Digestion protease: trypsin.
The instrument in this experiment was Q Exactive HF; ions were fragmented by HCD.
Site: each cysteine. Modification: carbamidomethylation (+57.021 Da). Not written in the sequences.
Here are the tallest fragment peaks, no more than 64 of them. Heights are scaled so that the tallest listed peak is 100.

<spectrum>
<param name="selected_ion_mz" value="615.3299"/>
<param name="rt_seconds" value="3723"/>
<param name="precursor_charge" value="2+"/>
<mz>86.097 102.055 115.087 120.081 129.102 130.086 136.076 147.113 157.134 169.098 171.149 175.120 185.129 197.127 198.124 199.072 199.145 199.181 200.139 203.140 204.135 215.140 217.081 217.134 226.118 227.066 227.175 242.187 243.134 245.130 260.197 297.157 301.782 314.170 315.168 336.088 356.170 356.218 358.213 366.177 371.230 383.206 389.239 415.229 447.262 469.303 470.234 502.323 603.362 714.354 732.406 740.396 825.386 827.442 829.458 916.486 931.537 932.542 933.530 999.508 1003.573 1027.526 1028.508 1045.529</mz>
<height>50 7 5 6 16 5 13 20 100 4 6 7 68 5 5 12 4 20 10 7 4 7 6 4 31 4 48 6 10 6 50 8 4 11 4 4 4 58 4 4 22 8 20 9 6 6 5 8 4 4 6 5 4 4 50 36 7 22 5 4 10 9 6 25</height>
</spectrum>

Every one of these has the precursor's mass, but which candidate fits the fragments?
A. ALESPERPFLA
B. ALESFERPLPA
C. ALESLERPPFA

The answer is ALESPERPFLA, option A. b and y ions with a match: 11 for A, 6 for B and 6 for C.

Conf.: confident, 99%
What each peak is: a2 157.134, b2 185.129, y7 829.458, immonium L/I 86.097, y8 916.486, y9 1045.529, internal-ES-18 199.072, b3 314.170, internal-LE 243.134, b9 1027.526, y7^2+ 415.229, b7-18^2+ 383.206, internal-LE-28 215.140, y2 203.140, immonium E 102.055, immonium F 120.081, internal-ES 217.081, y6 732.406, y9-17 1028.508, y4 447.262, internal-PF 245.130, internal-SPER 470.234, y5 603.362, internal-PF-28 217.134, internal-PFL 358.213